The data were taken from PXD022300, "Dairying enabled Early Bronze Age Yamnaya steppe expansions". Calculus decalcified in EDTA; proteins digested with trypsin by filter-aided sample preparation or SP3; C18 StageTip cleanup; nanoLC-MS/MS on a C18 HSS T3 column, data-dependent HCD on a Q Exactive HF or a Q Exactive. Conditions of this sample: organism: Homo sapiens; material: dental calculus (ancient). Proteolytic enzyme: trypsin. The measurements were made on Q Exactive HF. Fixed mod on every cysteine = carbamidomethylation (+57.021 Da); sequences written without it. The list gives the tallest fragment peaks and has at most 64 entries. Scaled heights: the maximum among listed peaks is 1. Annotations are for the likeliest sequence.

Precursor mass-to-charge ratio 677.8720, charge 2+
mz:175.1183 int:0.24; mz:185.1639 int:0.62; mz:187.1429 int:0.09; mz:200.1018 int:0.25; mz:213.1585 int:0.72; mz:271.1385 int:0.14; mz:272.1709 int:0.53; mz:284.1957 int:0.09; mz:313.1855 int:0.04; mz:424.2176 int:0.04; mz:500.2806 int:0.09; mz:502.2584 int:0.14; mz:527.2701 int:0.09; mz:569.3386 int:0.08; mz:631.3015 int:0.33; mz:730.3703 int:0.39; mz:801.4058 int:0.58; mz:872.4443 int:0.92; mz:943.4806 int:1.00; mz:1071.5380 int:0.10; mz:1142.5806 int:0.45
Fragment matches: 175.1183 [y1 +R], 272.1709 [y2 +P], 502.2584 [y4 +TE], 631.3015 [y5 +E], 730.3703 [y6 +V], 801.4058 [y7 +A], 872.4443 [y8 +A], 943.4806 [y9 +A], 1071.5380 [y10 +Q], 1142.5806 [y11 +A], 213.1585 [b2 +VL], 284.1957 [b3 +A], 527.2701 [y10-H2O²⁺], 185.1639 [a2], 200.1018 [internal AQ], 271.1385 [internal AQA], 313.1855 [internal LAQ]
Peptide call: VLAQAAAVETEPR (near certain)
Modified residues: none
Calculated mass: 1353.7252 Da
Precursor error: +3.1 ppm
Share of listed intensity explained: 96%
Bonds covered: 10 of 12
Stretches of unproven order: V1-L2, T10-E11